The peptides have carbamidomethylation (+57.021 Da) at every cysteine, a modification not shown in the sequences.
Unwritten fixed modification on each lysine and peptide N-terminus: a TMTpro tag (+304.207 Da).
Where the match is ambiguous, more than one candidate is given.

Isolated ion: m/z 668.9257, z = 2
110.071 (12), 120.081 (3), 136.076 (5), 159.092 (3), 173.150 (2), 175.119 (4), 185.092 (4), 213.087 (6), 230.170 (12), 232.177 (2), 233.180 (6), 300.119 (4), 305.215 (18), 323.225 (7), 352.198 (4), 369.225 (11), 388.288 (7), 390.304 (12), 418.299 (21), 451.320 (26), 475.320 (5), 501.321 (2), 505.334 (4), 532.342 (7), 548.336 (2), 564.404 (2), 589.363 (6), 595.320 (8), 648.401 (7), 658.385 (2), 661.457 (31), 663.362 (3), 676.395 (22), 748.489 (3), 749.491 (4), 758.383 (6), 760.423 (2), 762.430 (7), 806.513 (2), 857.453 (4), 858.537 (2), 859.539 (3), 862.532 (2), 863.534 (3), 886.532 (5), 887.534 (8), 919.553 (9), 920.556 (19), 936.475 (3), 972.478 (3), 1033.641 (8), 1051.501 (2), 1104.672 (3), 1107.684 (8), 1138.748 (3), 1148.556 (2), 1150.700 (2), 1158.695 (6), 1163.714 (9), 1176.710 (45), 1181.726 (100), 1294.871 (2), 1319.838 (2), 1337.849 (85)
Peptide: IGGGSPIK (almost certain, 99%)
Mods: only the fixed ones; Elemental formula: C48[13C]14H107N11[15N]4O16; Monoisotopic mass: 1335.8371 Da; Precursor mass error: -0.2 ppm; Intensity explained: 29%; Precursor neutral mass: 1335.837 Da
Fragment ions: 661.457 (y3), 451.320 (y1), 676.395 (b5), 418.299 (b1), 305.215 (tag ion), 390.304 (a1), 919.553 (y7), 532.342 (b3), 648.401 (a5), 589.363 (b4), 886.532 (b7), 475.320 (b2), 748.489 (y4), 658.385 (b5-18), 564.404 (y2), 862.532 (y6), 858.537 (a7)

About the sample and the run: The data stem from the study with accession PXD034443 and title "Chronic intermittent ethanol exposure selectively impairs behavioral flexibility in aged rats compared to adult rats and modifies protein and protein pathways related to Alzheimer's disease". The analysed material came from Rattus norvegicus. Recorded for this sample: material: hippocampus; time: young adult (8 weeks old at start); tmt mix: ethanol gavage and water gavage rats; fraction: 13. The peptides come from proteins digested with trypsin. For these measurements the instrument was Q Exactive HF.